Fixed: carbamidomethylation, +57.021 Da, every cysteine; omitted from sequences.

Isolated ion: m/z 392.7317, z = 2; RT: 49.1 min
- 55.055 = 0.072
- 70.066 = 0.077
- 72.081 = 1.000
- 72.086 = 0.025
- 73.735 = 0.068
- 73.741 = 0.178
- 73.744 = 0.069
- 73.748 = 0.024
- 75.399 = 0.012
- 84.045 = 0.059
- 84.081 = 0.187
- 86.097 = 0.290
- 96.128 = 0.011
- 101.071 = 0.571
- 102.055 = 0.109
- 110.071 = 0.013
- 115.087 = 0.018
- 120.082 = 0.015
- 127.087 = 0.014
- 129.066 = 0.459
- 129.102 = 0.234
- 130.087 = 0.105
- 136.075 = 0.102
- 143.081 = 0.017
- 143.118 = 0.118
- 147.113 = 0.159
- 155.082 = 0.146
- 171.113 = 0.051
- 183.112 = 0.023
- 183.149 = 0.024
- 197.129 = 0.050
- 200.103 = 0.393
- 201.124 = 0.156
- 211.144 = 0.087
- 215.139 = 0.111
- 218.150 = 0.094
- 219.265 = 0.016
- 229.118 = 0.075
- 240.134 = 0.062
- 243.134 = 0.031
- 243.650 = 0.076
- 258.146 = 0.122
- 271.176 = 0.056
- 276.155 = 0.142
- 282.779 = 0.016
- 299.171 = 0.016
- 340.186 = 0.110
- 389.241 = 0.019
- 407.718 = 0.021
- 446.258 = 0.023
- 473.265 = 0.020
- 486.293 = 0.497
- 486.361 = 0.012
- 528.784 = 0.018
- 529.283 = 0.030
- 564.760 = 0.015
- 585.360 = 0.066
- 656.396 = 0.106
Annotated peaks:
72.081,imm(V)
101.071,a2
486.293,y4
129.066,b2
200.103,b3
86.097,imm(L/I)
129.102,y1-H2O
84.081,imm(K-NH3)
147.113,y1
276.155,y2
258.146,y2-H2O
143.118,AV-CO internal
215.139,LE-CO internal
340.186,PLE internal
102.055,imm(E)
656.396,y6
130.087,y1-NH3
211.144,PL internal
70.066,imm(P)
243.650,y4 2+
585.360,y5
84.045,imm(E-H2O)
271.176,a4
171.113,AV internal
197.129,VP internal
243.134,LE internal
183.149,PL-CO internal
389.241,y3
115.087,AA-CO internal
143.081,AA internal
299.171,b4
Peptide call: GAAVPLEK (confidence 99%)
Mods: none; Elemental formula: C35H61N9O11; Mass error: -0.3 ppm; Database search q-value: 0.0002; Precursor neutral mass: 783.449 Da

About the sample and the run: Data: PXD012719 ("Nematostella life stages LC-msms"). Sample source (organism): Nematostella vectensis. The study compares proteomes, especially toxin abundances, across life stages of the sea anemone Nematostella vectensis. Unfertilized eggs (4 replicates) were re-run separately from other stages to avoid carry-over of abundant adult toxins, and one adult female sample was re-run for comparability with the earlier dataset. Proteins were digested with trypsin. Instrument: Q Exactive (fragmentation by HCD).